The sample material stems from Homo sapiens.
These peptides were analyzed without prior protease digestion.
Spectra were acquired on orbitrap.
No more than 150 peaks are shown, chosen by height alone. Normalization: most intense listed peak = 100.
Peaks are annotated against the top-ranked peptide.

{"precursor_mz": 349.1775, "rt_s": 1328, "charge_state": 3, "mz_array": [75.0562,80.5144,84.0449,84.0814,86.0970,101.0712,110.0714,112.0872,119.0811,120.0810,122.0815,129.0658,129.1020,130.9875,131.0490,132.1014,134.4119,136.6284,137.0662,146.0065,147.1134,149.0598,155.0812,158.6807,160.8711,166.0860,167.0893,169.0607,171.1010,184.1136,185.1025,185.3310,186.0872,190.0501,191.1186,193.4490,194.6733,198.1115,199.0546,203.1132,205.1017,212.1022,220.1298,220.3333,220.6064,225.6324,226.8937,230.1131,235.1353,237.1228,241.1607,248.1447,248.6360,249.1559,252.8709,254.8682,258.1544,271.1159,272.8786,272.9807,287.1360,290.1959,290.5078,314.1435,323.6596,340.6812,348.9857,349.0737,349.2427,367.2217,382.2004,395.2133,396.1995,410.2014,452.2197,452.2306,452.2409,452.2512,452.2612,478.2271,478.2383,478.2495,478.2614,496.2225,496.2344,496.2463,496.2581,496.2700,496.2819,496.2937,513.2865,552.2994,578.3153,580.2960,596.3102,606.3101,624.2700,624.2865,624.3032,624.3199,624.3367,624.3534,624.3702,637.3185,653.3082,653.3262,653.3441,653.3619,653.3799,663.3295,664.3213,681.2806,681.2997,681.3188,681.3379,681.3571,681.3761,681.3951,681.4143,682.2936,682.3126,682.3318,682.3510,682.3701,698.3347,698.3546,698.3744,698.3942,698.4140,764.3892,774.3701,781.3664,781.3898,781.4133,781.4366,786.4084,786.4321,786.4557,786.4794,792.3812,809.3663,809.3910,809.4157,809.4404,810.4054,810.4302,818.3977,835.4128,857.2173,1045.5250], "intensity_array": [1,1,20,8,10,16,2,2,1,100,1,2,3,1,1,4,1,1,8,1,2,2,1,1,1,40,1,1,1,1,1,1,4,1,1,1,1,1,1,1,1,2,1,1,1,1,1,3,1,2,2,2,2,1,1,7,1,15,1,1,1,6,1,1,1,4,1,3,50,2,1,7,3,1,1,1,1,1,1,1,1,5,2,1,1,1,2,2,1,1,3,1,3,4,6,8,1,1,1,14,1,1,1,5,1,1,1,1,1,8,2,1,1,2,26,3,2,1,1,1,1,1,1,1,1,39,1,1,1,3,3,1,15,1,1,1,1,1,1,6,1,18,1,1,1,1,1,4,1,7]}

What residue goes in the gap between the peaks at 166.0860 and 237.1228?
A residue mass of 71.0371, that of alanine (A), matches the observed gap of 71.0368.

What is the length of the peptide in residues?
The peptide has 9 residues.

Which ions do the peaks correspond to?
mz,ion
166.0860,y1
237.1228,y2
258.1544,b2
395.2133,b3
198.1115,b3++
496.2581,b4
248.6360,b4++
624.3199,b5
681.3379,b6
809.3910,b7
478.2495,b4-H2O
606.3101,b5-H2O
663.3295,b6-H2O
664.3213,b6-NH3
792.3812,b7-NH3
396.1995,b7-H2O++
367.2217,a3
653.3441,a6
186.0872,internal QG
212.1022,internal TQ-H2O
230.1131,internal TQ
287.1360,internal TQG
314.1435,internal QGQ
84.0449,Imm-Q-NH3
101.0712,Imm-Q
110.0714,Imm-H
112.0872,Imm-R-NH3
120.0810,Imm-F
167.0893,y1 isotope

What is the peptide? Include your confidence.
RTHTQGQAF [secure, 99%]